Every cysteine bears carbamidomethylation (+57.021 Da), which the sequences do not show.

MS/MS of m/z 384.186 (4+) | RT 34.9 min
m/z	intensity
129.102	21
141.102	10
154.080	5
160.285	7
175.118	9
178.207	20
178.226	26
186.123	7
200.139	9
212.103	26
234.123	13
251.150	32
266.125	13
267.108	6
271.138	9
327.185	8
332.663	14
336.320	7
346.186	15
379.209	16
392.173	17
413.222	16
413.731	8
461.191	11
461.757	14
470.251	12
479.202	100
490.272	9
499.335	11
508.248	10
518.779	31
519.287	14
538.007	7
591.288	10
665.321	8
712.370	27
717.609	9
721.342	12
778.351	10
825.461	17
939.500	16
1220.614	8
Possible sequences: {"IHQETFGK(+114.04)SGCR": "99%"}
Elemental formula: C63H100N22O21S | Theoretical neutral mass: 1532.7154 Da | Protein: Splicing factor 3B subunit 3 (SF3B3, Q15393) | Location: 102-113
Ions assigned:
- 479.202: y4
- 251.150: b2
- 392.173: y3
- 379.209: b3
- 721.342: y5
- 461.191: y4-H2O
- 778.351: y6
- 508.248: b4
- 591.288: b5-H2O
- 175.118: y1

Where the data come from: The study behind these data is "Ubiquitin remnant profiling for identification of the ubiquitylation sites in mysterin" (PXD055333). Sample origin: Homo sapiens. Sample conditions: strain: HEK293T; material: cells; extract: K-ε-GG ubiquitin remnant peptide enrichment. Peptides were produced with trypsin as the protease. How were the spectra acquired? On Orbitrap Fusion Lumos, using HCD.